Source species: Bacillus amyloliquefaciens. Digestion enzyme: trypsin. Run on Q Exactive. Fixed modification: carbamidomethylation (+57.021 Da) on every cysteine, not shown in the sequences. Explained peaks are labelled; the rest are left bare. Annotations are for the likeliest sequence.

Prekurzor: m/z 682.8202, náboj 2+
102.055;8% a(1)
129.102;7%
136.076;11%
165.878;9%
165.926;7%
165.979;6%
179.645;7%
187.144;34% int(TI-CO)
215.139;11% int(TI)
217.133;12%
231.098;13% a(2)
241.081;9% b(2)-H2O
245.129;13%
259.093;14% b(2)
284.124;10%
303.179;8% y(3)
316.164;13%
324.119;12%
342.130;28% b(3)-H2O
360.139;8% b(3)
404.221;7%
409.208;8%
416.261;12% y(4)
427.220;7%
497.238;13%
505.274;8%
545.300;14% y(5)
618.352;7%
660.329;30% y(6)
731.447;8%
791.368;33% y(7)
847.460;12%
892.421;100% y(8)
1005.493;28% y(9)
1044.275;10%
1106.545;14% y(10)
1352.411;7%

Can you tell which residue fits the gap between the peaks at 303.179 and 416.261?
A difference of 113.082 is observed; it matches leucine or isoleucine (L/I), residue mass 113.084.

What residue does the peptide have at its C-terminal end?
Arginine [R].

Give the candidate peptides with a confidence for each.
EETITMDEIAGR
Assignment confidence: 99%
Runners-up: none in contention

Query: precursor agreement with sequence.
Theoretical m/z = 682.8217, thus error = -2.3 ppm.

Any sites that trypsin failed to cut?
None present.

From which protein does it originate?
Alanine racemase (BKP66_15795, A0AAP7N4R6), residues 338 to 349.